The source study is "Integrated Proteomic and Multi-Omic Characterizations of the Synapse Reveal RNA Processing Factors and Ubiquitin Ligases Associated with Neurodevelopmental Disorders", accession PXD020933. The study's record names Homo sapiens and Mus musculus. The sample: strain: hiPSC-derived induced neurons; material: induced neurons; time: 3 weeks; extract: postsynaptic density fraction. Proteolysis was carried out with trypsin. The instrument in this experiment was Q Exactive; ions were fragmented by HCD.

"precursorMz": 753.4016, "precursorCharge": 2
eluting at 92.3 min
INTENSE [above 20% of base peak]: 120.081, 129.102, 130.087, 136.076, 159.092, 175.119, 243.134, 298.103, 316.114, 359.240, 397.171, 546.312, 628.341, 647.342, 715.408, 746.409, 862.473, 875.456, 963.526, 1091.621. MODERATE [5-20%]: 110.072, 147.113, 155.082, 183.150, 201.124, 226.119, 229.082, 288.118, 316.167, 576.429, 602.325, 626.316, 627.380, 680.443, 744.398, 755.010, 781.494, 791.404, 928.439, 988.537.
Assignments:
175.119: y1
359.240: y3
602.325: y5
715.408: y6
862.473: y7
963.526: y8
1091.621: y9
546.312: y9^2
229.082: b2
316.114: b3
298.103: b3-H2O
397.171: b4-H2O
626.316: b6-H2O
288.118: a3
744.398: prec-H2O^2
120.081: immonium F
Shortlist:
- (ac)-ADSVKTFLQDLAR | secure, 99%
Explained intensity: 55%
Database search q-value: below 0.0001
Protein: Etoposide-induced protein 2.4 homolog (EI24, O14681)
Species: Homo sapiens
Order not fixed by the main ion series: A1-D2, Q9-D10, L11-A12